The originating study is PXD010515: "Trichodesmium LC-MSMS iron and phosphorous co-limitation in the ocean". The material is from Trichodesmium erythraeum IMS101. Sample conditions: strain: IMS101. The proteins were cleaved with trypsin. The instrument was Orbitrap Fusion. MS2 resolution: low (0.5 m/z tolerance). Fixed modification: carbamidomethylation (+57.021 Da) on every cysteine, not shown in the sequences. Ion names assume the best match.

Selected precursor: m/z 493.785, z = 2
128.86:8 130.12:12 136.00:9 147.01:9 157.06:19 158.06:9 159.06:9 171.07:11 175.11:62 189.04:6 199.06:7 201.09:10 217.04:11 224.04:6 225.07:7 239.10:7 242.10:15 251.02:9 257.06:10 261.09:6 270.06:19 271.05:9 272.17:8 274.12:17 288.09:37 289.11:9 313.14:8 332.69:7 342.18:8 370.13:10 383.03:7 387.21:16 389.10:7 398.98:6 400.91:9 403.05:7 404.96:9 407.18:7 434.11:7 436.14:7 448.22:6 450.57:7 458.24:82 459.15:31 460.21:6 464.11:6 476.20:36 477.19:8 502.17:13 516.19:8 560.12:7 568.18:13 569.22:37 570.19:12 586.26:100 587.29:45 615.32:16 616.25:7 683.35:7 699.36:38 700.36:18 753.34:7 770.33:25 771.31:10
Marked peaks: [(175.11, "y1"), (274.12, "y2"), (387.21, "y3"), (458.24, "y4"), (586.26, "y5"), (699.36, "y6"), (770.33, "y7"), (217.04, "b2"), (288.09, "b3"), (157.06, "y1-H2O"), (257.06, "y2-NH3"), (753.34, "y7-NH3"), (199.06, "b2-H2O"), (270.06, "b3-H2O"), (189.04, "a2"), (459.15, "y4+i"), (587.29, "y5+i"), (700.36, "y6+i"), (771.31, "y7+i")]
Interpretation: ESALQALVR
Confidence: firm
PTMs: none | Calculated mass: 985.5556 Da | Backbone bonds with an ion: 7 of 8 | Protein: PBS lyase HEAT-like repeat (Tery_0929, Q117K0)